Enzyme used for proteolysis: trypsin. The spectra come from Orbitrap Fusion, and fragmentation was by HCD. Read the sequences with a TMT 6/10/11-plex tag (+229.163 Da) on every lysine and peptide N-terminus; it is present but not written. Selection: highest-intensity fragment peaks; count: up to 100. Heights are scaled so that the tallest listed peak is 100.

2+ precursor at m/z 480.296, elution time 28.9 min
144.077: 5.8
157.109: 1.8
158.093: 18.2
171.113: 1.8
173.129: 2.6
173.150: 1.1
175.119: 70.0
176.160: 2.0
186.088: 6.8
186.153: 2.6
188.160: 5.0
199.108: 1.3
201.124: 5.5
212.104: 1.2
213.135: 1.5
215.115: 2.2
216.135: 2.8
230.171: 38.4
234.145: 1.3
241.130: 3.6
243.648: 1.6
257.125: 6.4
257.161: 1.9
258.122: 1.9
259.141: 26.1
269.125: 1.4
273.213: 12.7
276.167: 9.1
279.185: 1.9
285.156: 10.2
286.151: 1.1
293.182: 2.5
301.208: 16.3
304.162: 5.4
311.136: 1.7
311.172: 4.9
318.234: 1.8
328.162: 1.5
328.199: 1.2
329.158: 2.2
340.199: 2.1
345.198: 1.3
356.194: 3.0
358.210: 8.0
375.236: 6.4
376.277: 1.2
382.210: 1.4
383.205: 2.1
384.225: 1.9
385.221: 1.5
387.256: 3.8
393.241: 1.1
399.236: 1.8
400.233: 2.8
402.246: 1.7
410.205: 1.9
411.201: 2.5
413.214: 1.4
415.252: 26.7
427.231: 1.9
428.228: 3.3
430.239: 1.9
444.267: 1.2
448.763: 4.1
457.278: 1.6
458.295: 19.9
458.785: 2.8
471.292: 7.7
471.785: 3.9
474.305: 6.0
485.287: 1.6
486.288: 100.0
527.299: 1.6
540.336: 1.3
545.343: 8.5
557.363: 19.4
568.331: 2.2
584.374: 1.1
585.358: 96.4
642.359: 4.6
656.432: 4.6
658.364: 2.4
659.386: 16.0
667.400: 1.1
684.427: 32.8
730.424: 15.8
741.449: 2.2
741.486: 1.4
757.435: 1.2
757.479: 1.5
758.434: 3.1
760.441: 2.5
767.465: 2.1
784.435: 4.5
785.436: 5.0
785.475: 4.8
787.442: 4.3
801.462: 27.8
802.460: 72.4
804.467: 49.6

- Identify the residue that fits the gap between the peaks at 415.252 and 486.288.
  Observed difference: 71.036. Matching residue: alanine (A). Residue mass: 71.037.

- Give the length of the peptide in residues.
  It contains 7 residues.

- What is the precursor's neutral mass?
  (m/z − 1.00728) × 2 = 958.577 Da.

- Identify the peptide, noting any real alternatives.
  ANAVVTR
Confidence: 99%

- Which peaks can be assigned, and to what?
  486.288 b3
585.358 b4
175.119 y1
230.171 whole tag
684.427 b5
415.252 b2
259.141 y2-NH3
458.295 a3
557.363 a4
158.093 y1-NH3
301.208 b1
659.386 y6
273.213 a1
285.156 int. NAV
276.167 y2
545.343 y5
358.210 y3-NH3
471.292 p-H2O²⁺
186.088 int. NA
375.236 y3
474.305 y4
201.124 int. VT
785.475 b6
642.359 y6-NH3
656.432 a5
471.785 p-NH3²⁺
387.256 a2
173.129 int. VT-CO
568.331 b4-NH3
767.465 b6-H2O
384.225 int. NAVV
157.109 y1-H2O
171.113 int. AV
457.278 y4-NH3
757.479 a6
667.400 b5-NH3

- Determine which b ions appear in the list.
  b1, b2, b3, b4, b5 and b6.

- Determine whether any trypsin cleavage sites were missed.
  None.

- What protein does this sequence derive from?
  Transferrin 2 (Tsf2, Q9VTZ5), residues 708 to 714.